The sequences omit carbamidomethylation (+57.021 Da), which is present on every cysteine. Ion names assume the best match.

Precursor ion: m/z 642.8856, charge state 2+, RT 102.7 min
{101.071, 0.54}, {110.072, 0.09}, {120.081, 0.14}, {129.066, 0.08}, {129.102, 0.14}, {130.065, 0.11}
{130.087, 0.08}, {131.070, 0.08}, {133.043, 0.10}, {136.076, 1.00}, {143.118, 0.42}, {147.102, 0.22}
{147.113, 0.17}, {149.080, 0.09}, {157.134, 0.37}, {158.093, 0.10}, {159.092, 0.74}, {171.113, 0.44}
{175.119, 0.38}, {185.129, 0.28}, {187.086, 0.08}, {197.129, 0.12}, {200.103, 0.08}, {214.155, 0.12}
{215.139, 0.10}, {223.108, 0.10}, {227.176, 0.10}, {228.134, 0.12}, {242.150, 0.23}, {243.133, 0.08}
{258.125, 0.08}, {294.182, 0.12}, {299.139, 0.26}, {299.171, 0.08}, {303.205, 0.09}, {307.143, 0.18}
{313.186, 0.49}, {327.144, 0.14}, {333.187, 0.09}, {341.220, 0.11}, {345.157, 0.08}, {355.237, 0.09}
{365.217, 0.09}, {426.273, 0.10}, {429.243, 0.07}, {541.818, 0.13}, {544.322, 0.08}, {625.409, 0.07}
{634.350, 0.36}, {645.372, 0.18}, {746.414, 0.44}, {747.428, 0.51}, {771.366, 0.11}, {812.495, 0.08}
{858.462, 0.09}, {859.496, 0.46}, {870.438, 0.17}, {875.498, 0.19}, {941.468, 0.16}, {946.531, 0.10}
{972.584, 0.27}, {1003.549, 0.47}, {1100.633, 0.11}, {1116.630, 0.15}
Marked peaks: 101.071: Q immonium, 157.134: a2, 158.093: y1-NH3, 175.119: y1, 185.129: b2, 313.186: b3, 355.237: int(LQL), 426.273: b4, 541.818: y9-H2O^2+, 544.322: y4, 645.372: y5, 746.414: y6, 859.496: y7, 972.584: y8, 1100.633: y9
Putative peptide: ALQLLTTQLQR - very strong
Chemical formula: C56H101N17O17
Theoretical neutral mass: 1283.7561 Da
Precursor mass error: +0.4 ppm
Bonds covered: 7 of 10
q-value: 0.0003
Protein match: Nephrocystin 3-like N-terminal domain-containing protein (CHLRE_04g222000v5, A0A2K3DUD7)
Position in protein: 630-640
Another precursor seems to contribute: GTWAVQYDAFK (2+, m/z 643.32): 147.113: y1, 294.182: y2, 345.157: b3, 365.217: y3, 771.366: y6, 870.438: y7, 941.468: y8

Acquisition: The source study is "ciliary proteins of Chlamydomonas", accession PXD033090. The sample was taken from Chlamydomonas reinhardtii. The sample: strain: 21gr (CC-1690, mt+); genotype: wild type; material: cilia. Enzyme: trypsin. Data were collected with HCD fragmentation on Q Exactive HF.